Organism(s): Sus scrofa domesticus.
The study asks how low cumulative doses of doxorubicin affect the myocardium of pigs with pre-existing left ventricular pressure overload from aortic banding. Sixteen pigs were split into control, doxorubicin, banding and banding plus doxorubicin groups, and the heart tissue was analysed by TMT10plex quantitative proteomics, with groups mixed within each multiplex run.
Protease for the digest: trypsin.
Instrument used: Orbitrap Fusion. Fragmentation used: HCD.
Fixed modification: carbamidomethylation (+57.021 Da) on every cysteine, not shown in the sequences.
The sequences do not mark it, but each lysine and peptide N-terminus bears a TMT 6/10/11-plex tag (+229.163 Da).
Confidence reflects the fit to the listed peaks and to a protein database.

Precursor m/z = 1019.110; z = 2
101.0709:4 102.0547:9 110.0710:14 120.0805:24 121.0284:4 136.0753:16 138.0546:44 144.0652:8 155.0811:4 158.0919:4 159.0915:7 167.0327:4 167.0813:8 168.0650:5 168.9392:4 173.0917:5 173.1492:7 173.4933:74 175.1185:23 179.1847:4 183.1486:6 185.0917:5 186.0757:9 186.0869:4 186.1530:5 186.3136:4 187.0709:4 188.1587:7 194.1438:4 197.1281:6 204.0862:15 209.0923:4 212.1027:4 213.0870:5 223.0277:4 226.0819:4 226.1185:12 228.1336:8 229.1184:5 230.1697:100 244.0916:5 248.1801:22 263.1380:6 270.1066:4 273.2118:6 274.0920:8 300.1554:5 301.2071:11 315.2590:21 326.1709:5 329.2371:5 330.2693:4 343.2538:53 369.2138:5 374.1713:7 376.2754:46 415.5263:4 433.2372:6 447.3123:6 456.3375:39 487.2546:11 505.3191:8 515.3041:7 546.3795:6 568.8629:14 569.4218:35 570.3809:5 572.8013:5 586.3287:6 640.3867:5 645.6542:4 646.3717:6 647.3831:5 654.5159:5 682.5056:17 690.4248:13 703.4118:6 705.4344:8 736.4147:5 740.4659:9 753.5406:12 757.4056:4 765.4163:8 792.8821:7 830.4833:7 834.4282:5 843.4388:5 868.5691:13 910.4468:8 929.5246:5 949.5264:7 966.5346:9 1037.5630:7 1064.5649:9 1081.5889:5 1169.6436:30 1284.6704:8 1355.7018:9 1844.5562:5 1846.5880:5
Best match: LIILAN[Deamidated]GGPQALVQIMR [0.99]
Modified residues: deamidation on N6; Elemental formula: C89[13C]4H162N23[15N]O24S; Theoretical neutral mass: 2036.2019 Da; Explained intensity: 36%; Backbone bonds with an ion: 9 of 16; Measured neutral mass: 2036.205 Da
Ion assignments:
whole tag 230.1697
b_1 343.2538
b_2 456.3375
b_3 569.4218
y_11 1169.6436
y_1 175.1185
a_1 315.2590
b_4 682.5056
b_6 868.5691
b_5 753.5406
y_13 1355.7018
y_12 1284.6704
y_7 830.4833
y_5 646.3717
int AN[Deamidated]G 244.0916
int LAN[Deamidated] 300.1554
imm. Q 101.0709
int GGP 212.1027
y_1-NH3 158.0919